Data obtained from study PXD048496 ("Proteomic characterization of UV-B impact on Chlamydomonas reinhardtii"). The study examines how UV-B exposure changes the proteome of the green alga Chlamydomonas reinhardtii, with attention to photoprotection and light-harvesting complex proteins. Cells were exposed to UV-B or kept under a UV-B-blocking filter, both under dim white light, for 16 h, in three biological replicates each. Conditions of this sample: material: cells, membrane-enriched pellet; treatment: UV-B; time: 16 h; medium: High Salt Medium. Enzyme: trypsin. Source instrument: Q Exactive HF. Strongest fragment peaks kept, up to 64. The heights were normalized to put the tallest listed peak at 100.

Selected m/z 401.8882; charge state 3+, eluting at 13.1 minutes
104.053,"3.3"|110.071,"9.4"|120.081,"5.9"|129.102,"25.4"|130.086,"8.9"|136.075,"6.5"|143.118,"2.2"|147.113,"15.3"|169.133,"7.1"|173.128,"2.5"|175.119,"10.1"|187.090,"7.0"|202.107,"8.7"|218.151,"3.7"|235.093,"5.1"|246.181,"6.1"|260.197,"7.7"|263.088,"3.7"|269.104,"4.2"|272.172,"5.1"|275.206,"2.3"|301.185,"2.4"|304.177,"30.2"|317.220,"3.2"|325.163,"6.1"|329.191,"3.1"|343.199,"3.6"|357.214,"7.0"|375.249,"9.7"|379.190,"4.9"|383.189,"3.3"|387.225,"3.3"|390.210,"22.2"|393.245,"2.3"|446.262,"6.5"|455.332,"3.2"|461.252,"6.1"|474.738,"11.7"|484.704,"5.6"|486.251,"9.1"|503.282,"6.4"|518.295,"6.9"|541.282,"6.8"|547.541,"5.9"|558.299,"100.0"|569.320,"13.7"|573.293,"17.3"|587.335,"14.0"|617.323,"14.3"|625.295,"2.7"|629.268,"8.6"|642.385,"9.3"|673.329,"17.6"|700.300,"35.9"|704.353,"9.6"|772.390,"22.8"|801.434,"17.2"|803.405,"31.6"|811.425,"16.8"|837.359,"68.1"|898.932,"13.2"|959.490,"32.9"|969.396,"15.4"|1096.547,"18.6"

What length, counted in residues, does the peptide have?
It has 10 residues.

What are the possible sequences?
* FRVPSNQEVK [high]

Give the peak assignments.
y1+ 147.113
y2+ 246.181
y4+ 503.282
y5+ 617.323
y6+ 704.353
b2+ 304.177
b5+ 587.335
y1-H2O+ 129.102
y1-NH3+ 130.086
y3-H2O+ 357.214
y4-NH3+ 486.251
b5-H2O+ 569.320
b7-H2O+ 811.425
a3+ 375.249
Imm-F 120.081

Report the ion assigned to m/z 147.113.
The peak at m/z 147.113 is the ion y1+, which here means the last residue (K), charge 1+.